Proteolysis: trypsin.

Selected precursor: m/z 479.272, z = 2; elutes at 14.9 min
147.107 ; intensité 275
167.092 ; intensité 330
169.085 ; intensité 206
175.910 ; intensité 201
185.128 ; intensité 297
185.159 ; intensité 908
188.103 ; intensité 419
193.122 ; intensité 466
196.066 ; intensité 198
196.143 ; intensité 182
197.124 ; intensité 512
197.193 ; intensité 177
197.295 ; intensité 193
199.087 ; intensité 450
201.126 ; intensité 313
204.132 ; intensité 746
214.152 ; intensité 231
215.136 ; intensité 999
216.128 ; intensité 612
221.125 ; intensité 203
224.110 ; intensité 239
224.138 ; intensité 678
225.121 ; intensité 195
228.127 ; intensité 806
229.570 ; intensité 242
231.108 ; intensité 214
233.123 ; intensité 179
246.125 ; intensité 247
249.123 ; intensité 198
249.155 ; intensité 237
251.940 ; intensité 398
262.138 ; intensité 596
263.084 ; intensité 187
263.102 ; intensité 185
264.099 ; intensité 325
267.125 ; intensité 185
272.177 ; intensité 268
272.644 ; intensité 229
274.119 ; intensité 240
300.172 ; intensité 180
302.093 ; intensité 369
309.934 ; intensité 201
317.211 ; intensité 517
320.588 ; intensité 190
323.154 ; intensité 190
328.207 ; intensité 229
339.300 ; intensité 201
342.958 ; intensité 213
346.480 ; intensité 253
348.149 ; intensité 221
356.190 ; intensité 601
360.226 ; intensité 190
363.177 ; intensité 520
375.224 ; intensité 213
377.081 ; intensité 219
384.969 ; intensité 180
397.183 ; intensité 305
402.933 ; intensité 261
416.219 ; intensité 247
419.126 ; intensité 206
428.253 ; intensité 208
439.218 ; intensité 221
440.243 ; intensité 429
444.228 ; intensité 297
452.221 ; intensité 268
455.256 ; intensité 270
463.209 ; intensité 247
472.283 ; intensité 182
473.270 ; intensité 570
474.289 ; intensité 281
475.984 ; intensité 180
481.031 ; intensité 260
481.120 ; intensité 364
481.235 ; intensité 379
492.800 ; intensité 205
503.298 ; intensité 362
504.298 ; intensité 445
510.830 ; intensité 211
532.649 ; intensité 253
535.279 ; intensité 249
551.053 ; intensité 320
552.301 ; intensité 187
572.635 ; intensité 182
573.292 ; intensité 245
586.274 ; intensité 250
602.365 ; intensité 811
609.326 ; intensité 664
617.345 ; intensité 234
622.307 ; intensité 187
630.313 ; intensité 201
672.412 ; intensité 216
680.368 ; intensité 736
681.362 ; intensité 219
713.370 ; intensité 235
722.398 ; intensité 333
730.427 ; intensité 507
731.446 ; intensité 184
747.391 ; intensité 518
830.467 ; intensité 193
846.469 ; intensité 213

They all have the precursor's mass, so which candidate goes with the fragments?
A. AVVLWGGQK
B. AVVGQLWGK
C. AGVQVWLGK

C
Matched b and y ion counts: 0 for A, 3 for B and 8 for C.

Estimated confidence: 0.99
Peak assignments: 602.365 (y5+) | 228.127 (b3+) | 204.132 (y2+) | 356.190 (b4+) | 317.211 (y3+) | 730.427 (y6+) | 503.298 (y4+) | 147.107 (y1+) | 455.256 (b5+) | 713.370 (y6-NH3+)